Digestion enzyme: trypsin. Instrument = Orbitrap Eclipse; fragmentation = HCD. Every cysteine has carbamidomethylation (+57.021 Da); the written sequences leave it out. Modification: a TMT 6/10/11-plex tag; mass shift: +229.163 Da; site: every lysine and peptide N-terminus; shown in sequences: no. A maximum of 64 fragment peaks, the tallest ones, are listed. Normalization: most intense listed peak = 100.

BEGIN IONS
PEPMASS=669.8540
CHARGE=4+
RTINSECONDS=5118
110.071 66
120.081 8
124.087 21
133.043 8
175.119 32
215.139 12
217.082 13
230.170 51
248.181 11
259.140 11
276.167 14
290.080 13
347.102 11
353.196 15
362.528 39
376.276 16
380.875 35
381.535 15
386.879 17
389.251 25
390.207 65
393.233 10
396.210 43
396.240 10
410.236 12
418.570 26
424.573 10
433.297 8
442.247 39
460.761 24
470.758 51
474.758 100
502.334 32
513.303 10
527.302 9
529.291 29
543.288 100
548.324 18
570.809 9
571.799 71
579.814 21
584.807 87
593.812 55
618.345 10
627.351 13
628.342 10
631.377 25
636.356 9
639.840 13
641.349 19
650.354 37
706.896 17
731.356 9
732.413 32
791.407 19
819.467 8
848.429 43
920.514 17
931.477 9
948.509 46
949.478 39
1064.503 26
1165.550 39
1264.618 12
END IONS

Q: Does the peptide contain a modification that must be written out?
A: No, there is none to report.

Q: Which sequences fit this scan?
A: RSAQFEHTLLVTDTGCEILTR
Posterior probability: 99%

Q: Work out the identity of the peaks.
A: 175.12 is y1; 276.17 is y2; 389.25 is y3; 502.33 is y4; 631.38 is y5; 791.41 is y6; 396.21 is y6++; 848.43 is y7; 949.48 is y8; 1064.50 is y9; 1165.55 is y10; 1264.62 is y11; 819.47 is b5; 410.24 is b5++; 948.51 is b6; 474.76 is b6++; 543.29 is b7++; 362.53 is b7+++; 593.81 is b8++; 650.35 is b9++; 706.90 is b10++; 259.14 is y2-NH3; 931.48 is b6-NH3; 584.81 is b8-H2O++; 641.35 is b9-H2O++; 920.51 is a6; 215.14 is internal-TL; 217.08 is internal-TD; 290.08 is internal-CE; 347.10 is internal-GCE; 110.07 is immonium H; 120.08 is immonium F; 133.04 is immonium C(cam); 230.17 is cleaved tag

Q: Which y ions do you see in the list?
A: y1, y2, y3, y4, y5, y6, y7, y8, y9, y10 and y11.

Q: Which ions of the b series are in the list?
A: b5, b6, b7, b8, b9 and b10.

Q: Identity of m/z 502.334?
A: The ion y4 gives the peak at m/z 502.334; it corresponds to the last 4 residues (ILTR), charge 1+.